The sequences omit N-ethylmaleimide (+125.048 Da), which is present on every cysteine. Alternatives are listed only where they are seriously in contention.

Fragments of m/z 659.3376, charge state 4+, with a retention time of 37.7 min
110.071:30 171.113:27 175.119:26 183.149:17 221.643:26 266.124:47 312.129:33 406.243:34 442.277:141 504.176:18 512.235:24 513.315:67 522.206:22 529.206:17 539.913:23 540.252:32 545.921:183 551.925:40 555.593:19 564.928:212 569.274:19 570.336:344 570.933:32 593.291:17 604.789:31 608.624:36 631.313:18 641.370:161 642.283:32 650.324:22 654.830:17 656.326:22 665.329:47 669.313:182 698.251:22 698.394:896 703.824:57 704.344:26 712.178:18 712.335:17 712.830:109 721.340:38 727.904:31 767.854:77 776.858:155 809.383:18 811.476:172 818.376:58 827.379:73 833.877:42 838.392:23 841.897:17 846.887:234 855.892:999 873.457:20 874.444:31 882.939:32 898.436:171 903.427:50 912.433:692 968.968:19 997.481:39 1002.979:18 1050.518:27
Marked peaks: 855.892 [b19²⁺]; 698.394 [y8]; 912.433 [b20²⁺]; 570.336 [y6]; 846.887 [b19-H2O²⁺]; 669.313 [b15²⁺]; 811.476 [y9]; 641.370 [y7]; 776.858 [b17²⁺]; 442.277 [y4]; 712.830 [b16²⁺]; 767.854 [b17-H2O²⁺]; 827.379 [b18²⁺]; 513.315 [y5]; 818.376 [b18-H2O²⁺]; 703.824 [b16-H2O²⁺]; 903.427 [b20-H2O²⁺]; 665.329 [b22³⁺]; 551.925 [b18³⁺]; 997.481 [b22²⁺]; 608.624 [b20³⁺]; 406.243 [y9²⁺]; 570.933 [b19³⁺]; 604.789 [b14²⁺]; 110.071 [immonium H]; 1050.518 [b12]; 171.113 [int GL]; 175.119 [y1]; 221.643 [y4²⁺]; 968.968 [b21²⁺]; 569.274 [b13²⁺]; 654.830 [prec-H2O⁴⁺]
Ranked matches:
#1 RPGSVGSSAGGHSAESQTGLIGAGAPVAR [99%]
Modified residues: none; Molecular formula: C108H180N38O39; Calculated monoisotopic mass: 2633.3270 Da; Cleavages seen: 15 of 28; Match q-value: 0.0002

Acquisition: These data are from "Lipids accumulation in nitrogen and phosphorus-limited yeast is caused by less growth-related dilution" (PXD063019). Species listed for the study: Yarrowia lipolytica and Rhodotorula toruloides. The sample: strain: IFO0880; material: cells; method: label-free data-dependent acquisition, Orbitrap Fusion Lumos. Enzyme: trypsin. Fragmentation method: HCD.